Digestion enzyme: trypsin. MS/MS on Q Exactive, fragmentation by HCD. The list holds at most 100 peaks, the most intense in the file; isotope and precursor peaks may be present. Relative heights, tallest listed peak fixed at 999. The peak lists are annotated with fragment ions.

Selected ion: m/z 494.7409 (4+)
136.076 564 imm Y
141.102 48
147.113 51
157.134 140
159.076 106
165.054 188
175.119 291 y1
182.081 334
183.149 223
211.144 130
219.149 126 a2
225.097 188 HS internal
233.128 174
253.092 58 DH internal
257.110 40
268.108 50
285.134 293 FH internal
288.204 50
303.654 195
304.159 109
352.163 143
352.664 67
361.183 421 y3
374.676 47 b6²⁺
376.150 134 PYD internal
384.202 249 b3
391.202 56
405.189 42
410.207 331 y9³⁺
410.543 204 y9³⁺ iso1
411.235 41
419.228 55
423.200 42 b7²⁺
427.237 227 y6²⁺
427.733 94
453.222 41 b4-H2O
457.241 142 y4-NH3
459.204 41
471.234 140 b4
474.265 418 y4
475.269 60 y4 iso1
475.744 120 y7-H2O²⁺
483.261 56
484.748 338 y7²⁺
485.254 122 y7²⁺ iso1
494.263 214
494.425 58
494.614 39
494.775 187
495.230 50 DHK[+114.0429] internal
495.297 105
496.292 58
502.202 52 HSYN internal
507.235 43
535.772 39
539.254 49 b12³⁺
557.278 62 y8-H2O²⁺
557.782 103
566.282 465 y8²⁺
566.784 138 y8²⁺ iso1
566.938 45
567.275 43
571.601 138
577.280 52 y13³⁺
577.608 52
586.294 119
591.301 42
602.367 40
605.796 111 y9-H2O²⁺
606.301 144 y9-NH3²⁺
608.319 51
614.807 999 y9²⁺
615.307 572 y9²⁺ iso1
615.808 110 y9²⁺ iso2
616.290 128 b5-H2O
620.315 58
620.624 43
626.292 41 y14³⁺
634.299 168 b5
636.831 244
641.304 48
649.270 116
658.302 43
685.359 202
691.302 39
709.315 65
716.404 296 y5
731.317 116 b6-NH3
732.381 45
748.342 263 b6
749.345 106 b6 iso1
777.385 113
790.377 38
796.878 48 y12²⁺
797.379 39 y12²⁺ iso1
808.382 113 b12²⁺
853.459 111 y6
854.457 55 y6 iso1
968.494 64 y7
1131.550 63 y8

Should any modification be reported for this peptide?
Yes, the following: a diglycine remnant of ubiquitin on K11.

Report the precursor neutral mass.
First m/z − 1.00728, then × 4: 1974.934 Da.

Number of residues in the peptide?
Residue count: 15.

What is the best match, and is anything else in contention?
VFHSYNPYDHK[+114.0429]IGER (0.99)